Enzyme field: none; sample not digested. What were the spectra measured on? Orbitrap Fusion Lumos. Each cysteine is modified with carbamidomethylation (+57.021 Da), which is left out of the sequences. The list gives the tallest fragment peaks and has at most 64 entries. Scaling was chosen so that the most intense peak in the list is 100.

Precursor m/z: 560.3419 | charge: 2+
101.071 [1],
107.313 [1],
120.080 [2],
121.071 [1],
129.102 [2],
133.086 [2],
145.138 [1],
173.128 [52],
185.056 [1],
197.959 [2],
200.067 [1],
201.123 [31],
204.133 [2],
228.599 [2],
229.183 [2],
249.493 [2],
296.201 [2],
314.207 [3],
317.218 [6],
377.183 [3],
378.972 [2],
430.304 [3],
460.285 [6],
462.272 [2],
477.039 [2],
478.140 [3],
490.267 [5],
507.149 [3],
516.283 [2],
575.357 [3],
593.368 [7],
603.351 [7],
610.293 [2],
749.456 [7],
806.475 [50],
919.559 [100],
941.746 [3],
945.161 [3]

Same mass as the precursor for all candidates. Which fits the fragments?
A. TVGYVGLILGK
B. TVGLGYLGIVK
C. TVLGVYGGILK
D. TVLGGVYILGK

Answer D: TVLGGVYILGK. Ion matches (b and y): 6 for A, 4 for B, 7 for C and 10 for D.

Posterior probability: 99%
Interpreted peaks: 919.559 = y9; 173.128 = a2; 806.475 = y8; 201.123 = b2; 593.368 = y5; 749.456 = y7; 460.285 = y9++; 317.218 = y3; 377.183 = internal-GGVY; 430.304 = y4; 314.207 = b3; 129.102 = y1-H2O; 204.133 = y2; 296.201 = b3-H2O